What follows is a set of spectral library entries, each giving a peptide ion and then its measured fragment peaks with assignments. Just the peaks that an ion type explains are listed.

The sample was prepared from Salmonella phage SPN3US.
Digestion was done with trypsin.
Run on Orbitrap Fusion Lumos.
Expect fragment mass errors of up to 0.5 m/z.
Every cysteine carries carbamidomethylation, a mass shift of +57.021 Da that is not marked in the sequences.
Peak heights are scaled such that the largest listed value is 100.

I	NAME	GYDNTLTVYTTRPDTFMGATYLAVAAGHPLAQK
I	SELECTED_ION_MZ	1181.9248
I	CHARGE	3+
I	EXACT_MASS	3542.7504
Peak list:
  110.2:9 imm H
  129.2:8 y1-H2O
  136.1:18 imm Y
  147.2:10 y1
  193.1:20 a2
  221.1:10 b2
  230.2:7 y4²⁺
  258.2:8 y2-NH3
  336.2:12 b3
  346.2:14 y3
  450.2:9 b4
  534.3:11 b5-NH3
  539.4:8 y5-NH3
  551.2:20 b5
  556.4:100 y5
  557.3:26 y5 13C
  646.3:16 b6-H2O
  647.4:18 b6-NH3
  648.3:7 b6-NH3 13C
  664.4:10 b6
  675.4:9 y6-H2O
  693.4:19 y6
  747.3:13 b7-H2O
  748.3:14 b7-NH3
  750.4:40 y7
  751.4:18 y7 13C
  821.5:44 y8
  822.5:22 y8 13C
  892.5:53 y9
  893.6:28 y9 13C
  991.6:36 y10
  992.6:27 y10 13C
  1062.6:42 y11
  1063.6:33 y11 13C
  1175.7:19 y12
  1176.7:13 y12 13C
//
Probability correct: 0.99

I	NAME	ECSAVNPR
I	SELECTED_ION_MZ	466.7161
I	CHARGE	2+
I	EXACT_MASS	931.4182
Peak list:
  102.1:8 a1
  175.2:21 y1
  255.2:20 y2-NH3
  272.1:40 y2 or b2-H2O
  290.2:8 b2
  359.1:14 b3-H2O
  369.3:7 y3-NH3
  386.2:42 y3
  387.2:5 y3 13C
  402.2:6 y7²⁺
  457.7:12 precursor-H2O²⁺
  485.3:44 y4
  486.2:6 y4 13C
  556.4:38 y5
  643.4:100 y6
  803.5:7 y7
//
Probability correct: 0.99

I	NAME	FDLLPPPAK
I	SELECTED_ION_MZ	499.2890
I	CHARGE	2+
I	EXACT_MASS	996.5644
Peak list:
  147.2:8 y1
  201.2:4 y2-NH3
  218.2:3 y2
  235.2:13 a2
  263.2:36 b2
  315.3:14 y3
  348.2:4 a3
  358.3:5 b3-H2O
  376.2:28 b3
  412.3:36 y4
  471.3:7 b4-H2O
  509.3:100 y5
  510.3:7 y5 13C
  622.5:13 y6
  735.5:7 y7
  850.5:6 y8
//
Probability correct: 0.99

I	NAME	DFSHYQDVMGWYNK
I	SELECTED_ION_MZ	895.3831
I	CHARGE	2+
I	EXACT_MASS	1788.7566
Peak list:
  110.2:60 imm H
  120.2:57 imm F
  129.1:100 y1-H2O
  136.1:64 imm Y
  147.1:53 y1
  159.1:58 imm W
  235.2:43 a2
  243.2:28 y2-H2O
  261.2:80 y2
  424.2:53 y3
  459.2:27 a4
  487.3:43 b4
  610.4:23 y4
  650.3:49 b5
  667.4:37 y5
  764.4:26 y12²⁺
  798.4:30 y6
  886.5:52 precursor-H2O²⁺
  992.4:46 b8
  1012.5:24 y8
  1180.5:27 b10
//
Probability correct: 0.99

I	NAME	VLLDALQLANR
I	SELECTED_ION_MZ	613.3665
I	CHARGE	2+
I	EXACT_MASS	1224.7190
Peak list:
  175.2:21 y1
  185.2:100 a2
  213.3:74 b2
  289.2:13 y2
  298.2:13 a3
  360.2:17 y3
  413.3:12 a4
  473.3:17 y4
  597.3:14 a6
  601.4:33 y5
  714.4:17 y6
  785.4:29 y7
  900.5:28 y8
  1013.5:19 y9
//
Probability correct: 0.99